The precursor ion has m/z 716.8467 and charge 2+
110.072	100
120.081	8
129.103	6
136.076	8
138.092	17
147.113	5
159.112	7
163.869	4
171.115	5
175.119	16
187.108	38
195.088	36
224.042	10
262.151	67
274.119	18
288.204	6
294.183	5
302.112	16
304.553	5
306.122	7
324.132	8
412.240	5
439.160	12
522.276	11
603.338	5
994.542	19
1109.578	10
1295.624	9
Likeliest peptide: HGEN[Deamidated]FMILLDSR
Confidence in the match: 99%
Chemical formula: C62H97N17O20S
Calculated monoisotopic mass: 1431.6817 Da
Explained intensity: 64%
Protein: Small ribosomal subunit protein uS4 (rpsD, P21466)
Residues: 82-93
Protein's organism: Bacillus subtilis
Observed mass: 1431.679 Da
Stretches of unproven order: F5-I7, L8-D10
Ion assignments:
Imm-H: 110.072
y2: 262.151
b2: 195.088
y8: 994.542
y1: 175.119
b4: 439.160
y9: 1109.578
y11: 1295.624
b3: 324.132
Imm-F: 120.081
b3-H2O: 306.122
y5: 603.338

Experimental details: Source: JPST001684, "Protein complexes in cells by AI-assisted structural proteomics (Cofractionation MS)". The sample derives from Bacillus subtilis subsp. subtilis str. 168. The sample: strain: 168. Digestion of the proteins employed trypsin. Instrument used: Q Exactive.